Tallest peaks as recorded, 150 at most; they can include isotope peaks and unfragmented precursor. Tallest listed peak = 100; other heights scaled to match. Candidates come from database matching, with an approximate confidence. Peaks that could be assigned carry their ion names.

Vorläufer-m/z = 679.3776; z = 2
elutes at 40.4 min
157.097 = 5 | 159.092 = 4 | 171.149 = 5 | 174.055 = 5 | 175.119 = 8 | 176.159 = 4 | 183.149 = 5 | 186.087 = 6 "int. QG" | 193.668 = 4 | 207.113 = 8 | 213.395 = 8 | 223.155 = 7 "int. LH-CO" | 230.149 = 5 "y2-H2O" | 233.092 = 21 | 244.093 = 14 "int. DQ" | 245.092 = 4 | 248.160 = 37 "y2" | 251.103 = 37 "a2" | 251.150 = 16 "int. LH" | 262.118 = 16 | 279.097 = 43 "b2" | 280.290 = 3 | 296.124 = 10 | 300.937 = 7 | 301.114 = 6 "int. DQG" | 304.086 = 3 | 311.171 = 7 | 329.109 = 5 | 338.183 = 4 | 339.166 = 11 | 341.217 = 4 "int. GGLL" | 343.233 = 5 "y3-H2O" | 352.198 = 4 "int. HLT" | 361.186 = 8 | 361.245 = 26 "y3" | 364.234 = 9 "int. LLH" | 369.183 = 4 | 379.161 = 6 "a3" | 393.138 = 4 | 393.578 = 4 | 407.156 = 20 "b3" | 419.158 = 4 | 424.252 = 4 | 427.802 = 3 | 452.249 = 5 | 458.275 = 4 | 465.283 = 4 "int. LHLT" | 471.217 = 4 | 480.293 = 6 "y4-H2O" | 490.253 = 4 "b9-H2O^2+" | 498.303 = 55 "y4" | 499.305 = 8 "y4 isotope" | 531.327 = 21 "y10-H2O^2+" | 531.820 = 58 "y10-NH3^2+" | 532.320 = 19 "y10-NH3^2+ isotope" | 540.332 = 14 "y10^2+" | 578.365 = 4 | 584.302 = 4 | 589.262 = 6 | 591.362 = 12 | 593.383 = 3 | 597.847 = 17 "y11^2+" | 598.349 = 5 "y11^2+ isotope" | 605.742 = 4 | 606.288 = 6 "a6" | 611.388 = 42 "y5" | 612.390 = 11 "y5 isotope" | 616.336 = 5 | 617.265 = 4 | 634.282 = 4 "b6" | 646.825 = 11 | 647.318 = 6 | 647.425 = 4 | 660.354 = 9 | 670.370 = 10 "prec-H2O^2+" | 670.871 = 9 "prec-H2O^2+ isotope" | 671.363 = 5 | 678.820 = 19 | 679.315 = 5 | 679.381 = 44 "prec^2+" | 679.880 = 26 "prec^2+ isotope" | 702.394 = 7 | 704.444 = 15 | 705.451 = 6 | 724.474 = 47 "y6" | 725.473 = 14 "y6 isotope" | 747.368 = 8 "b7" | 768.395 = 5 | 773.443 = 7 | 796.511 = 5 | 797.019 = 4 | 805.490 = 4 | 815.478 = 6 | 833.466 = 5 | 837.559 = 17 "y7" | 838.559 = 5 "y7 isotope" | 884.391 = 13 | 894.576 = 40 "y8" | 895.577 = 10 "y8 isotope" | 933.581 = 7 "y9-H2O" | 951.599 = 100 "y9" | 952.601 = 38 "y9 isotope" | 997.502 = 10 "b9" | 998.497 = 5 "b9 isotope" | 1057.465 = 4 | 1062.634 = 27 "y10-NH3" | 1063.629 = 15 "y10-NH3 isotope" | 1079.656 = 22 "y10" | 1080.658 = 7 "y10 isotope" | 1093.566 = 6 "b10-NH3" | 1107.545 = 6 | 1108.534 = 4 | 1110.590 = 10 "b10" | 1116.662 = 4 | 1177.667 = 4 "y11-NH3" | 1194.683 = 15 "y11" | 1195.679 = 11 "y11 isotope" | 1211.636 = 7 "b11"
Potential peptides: {"YDQGGLLLHLTK": 0.99}
Modified residues: none
Calculated monoisotopic mass: 1356.7402 Da
Precursor error: +0.4 ppm
Intensity explained: 73%
Cleavages seen: 11 of 11

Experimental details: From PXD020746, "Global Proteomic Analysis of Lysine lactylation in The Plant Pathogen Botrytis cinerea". Recorded for this sample: organism: Botrytis cinerea; strain: B05.10; material: mycelium; genotype: wild type; medium: YEPD; extract: anti-lactyllysine enriched tryptic peptides. Protein digestion was performed with trypsin. Instrument: Q Exactive HF (fragmentation by HCD).